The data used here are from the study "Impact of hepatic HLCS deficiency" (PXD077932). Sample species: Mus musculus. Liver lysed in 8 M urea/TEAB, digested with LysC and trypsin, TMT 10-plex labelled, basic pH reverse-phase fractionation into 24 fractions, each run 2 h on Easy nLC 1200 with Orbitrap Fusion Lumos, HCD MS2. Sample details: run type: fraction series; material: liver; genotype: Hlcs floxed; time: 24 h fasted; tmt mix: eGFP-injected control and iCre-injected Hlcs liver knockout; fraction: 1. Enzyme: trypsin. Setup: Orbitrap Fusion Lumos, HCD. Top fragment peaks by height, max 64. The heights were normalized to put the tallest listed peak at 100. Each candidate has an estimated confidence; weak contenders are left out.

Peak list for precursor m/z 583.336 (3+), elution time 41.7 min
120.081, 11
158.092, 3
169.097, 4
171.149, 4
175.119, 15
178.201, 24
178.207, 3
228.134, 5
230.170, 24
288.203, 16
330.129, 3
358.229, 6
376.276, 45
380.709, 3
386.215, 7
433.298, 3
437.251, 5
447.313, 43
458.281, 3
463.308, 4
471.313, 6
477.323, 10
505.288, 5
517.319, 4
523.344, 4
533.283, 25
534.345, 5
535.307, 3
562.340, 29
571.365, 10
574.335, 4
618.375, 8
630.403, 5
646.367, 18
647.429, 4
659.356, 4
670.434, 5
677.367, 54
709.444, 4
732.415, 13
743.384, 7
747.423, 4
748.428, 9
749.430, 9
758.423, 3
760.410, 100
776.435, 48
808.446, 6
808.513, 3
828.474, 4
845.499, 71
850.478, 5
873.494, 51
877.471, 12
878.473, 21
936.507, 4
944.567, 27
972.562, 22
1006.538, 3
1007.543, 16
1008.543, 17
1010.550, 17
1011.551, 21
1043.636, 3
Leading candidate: RTQFLNIVVDDAK[TMT6plex], confident, 99%
Modifications: a TMT 6/10/11-plex tag on K13
Molecular formula: C75[13C]4H131N20[15N]O23
Share of listed intensity explained: 68%
Cleavages seen: 10 of 12
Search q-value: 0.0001
Protein match: Interferon gamma inducible protein 47 (Ifi47, Q99M59)
Marked peaks: b6 at 760.410, a7 at 845.499, y4 at 677.367, b7 at 873.494, y5 at 776.435, y1 at 376.276, y2 at 447.313, y3 at 562.340, a8 at 944.567, b4 at 533.283, intact tag at 230.170, b8 at 972.562, b5 at 646.367, a6 at 732.415, Imm-F at 120.081, a5 at 618.375, b3 at 386.215, b6-NH3 at 743.384, b7 2+ at 437.251, int. LN at 228.134, a4 at 505.288, y4-H2O at 659.356, int. VDD at 330.129, b6 2+ at 380.709, y5-H2O at 758.423